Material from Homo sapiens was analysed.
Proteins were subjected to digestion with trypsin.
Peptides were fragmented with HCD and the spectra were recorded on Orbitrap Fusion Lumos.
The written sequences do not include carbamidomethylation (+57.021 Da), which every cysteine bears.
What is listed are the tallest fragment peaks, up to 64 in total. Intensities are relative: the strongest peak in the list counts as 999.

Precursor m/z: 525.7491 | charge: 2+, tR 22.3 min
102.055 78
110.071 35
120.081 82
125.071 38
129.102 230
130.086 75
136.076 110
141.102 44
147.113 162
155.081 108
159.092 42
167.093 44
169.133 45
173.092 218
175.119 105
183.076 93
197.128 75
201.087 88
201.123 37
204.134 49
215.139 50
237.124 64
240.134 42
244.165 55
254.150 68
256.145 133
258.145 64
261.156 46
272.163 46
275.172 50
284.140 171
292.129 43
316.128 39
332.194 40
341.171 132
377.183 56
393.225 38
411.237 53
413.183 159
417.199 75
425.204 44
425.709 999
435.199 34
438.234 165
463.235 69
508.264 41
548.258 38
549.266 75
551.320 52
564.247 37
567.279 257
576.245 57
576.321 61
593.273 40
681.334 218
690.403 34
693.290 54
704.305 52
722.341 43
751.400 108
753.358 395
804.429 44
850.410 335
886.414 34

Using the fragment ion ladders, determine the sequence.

From precursor m/z 525.7491 and charge 2+, the neutral mass comes to 1049.484 Da.

Take water plus a proton (19.018) as the start and read the y series from the C-terminus:
y1 147.113: +128.095 = K
y2 275.172: +128.059 = Q
y3 438.234: +163.062 = Y
y4 567.279: +129.045 = E
y5 753.358: +186.079 = W
y6 850.410: +97.052 = P
Subtract the last y ion from the whole peptide (MH+): 200.08 = possibly A + E

So far the sequence reads {200.08}PWEYQK, with masses in place of the unread parts.

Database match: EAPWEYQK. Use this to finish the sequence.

Gap 200.08 -> EA (200.080)
Calculated mass 1049.482 Da; observed 1049.484 Da.

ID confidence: very high
Annotated peaks:
102.06	a1
129.10	y1-H2O
130.09	y1-NH3
136.08	immonium Y
147.11	y1
159.09	immonium W
173.09	a2
183.08	b2-H2O
201.09	b2
258.15	y2-NH3
275.17	y2
284.14	y4(2+)
292.13	internal YQ
316.13	internal WE
377.18	y5(2+)
413.18	internal PWE
417.20	y6-NH3(2+)
425.71	y6(2+)
438.23	y3
549.27	y4-H2O
567.28	y4
576.25	internal PWEY
704.31	internal PWEYQ
753.36	y5
850.41	y6